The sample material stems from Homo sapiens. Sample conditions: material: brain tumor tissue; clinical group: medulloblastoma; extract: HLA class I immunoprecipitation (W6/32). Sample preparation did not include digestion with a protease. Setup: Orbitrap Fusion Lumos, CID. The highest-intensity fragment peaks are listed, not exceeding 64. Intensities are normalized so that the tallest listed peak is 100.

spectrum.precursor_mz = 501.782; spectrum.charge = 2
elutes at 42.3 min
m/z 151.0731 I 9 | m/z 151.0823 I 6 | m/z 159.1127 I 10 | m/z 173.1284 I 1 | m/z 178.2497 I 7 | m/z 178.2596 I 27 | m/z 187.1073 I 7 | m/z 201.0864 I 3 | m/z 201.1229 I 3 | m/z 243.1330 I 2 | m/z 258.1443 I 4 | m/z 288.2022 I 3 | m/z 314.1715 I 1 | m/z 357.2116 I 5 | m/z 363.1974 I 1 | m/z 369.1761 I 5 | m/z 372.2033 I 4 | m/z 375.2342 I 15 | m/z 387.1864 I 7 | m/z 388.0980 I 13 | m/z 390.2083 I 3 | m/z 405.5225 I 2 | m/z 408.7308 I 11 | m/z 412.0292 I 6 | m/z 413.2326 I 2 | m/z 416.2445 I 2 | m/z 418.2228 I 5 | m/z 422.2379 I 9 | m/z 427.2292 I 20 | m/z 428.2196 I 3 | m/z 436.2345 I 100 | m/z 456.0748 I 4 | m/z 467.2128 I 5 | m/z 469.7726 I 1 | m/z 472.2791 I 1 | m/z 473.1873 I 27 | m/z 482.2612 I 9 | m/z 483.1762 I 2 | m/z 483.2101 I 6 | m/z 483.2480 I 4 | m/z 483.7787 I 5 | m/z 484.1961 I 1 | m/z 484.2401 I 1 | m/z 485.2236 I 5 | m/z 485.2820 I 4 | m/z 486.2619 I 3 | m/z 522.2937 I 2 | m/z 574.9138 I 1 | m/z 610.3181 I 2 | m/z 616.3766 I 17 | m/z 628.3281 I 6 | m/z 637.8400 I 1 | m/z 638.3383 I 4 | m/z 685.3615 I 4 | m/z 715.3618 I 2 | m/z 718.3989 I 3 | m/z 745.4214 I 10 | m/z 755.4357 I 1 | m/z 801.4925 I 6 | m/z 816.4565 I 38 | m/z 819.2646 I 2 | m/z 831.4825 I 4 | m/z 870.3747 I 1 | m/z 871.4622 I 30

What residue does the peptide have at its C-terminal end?
Leucine or isoleucine, L/I.

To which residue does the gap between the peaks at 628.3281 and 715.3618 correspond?
A residue mass of 87.0320, that of serine (S), matches the observed gap of 87.0337.

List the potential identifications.
SVAELQSRL
Confidence: secure, 99%

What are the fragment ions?
159.1127 -> a2, 187.1073 -> b2, 201.0864 -> AE internal, 243.1330 -> EL internal, 258.1443 -> b3, 288.2022 -> y2, 314.1715 -> AEL internal, 369.1761 -> b4-H2O, 375.2342 -> y3, 387.1864 -> b4, 408.7308 -> y7^2+, 427.2292 -> b8-H2O^2+, 436.2345 -> b8^2+, 482.2612 -> b5-H2O, 485.2820 -> y4-H2O, 486.2619 -> y4-NH3, 610.3181 -> b6-H2O, 616.3766 -> y5, 628.3281 -> b6, 715.3618 -> b7, 745.4214 -> y6, 816.4565 -> y7, 871.4622 -> b8

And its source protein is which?
Trafficking protein particle complex subunit 5 (TRAPPC5, Q8IUR0), residues 46 to 54.

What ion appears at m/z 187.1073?
The m/z 187.1073 peak is b2, meaning the first 2 residues (SV), charge 1+.

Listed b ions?
b2, b3, b4, b6, b7 and b8.